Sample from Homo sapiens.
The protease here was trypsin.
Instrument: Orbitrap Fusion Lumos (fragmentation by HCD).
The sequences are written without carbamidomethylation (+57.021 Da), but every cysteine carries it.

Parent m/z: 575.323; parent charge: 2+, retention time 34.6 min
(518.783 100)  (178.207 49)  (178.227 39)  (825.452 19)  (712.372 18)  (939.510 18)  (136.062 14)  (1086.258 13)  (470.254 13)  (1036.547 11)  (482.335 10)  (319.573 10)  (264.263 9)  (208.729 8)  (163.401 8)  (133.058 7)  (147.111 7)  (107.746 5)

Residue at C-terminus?
K, lysine.

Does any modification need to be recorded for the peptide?
Yes - a diglycine remnant of ubiquitin on K6.

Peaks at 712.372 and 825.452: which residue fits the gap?
The residue matching the gap of 113.080 is leucine or isoleucine (L/I), residue mass 113.084.

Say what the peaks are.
{"147.11": "y1 +K", "712.37": "y5", "825.45": "y6 +L", "939.51": "y7 +N", "470.25": "y7++", "1036.55": "y8 +P", "518.78": "y8++"}

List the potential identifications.
LPNLGK[GG]HEK (high); alternatively LPNLGKHEK[GG] (very low)
Too few site-determining ions to place the modification firmly.

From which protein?
Creatine kinase B-type (CKB, P12277), residues 299 to 307.